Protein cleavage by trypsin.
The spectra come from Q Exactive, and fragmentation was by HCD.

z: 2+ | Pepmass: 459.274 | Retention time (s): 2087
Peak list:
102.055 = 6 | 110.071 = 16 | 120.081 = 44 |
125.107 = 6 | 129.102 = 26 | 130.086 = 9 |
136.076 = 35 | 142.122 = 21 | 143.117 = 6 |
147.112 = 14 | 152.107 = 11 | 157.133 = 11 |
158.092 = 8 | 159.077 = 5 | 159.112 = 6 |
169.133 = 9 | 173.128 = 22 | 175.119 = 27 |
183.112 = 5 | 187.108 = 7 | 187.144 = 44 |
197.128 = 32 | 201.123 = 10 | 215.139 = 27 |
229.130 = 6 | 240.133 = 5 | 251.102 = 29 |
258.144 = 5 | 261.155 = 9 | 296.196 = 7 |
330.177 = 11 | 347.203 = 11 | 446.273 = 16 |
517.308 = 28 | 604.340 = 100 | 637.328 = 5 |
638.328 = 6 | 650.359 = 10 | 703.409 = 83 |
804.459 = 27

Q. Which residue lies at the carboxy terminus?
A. Arginine, written R.

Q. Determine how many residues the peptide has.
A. 9 residues long.

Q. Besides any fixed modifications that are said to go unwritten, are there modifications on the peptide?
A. None to report.

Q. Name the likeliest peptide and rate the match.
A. LTVSAVTAR (almost certain, 99%)

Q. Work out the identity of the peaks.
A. 158.09 -> y1-NH3; 159.08 -> int(SA); 159.11 -> int(VS-CO); 173.13 -> int(TV-CO); 175.12 -> y1; 183.11 -> int(TV-H2O); 187.11 -> int(VS); 187.14 -> a2; 197.13 -> b2-H2O; 201.12 -> int(TV); 215.14 -> b2; 229.13 -> y2-NH3; 240.13 -> int(VSA-H2O); 258.14 -> int(VSA); 296.20 -> b3-H2O; 330.18 -> y3-NH3; 347.20 -> y3; 446.27 -> y4; 517.31 -> y5; 604.34 -> y6; 703.41 -> y7; 804.46 -> y8

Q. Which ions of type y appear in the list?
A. y1, y3, y4, y5, y6, y7 and y8.

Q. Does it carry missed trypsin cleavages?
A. No missed cleavages.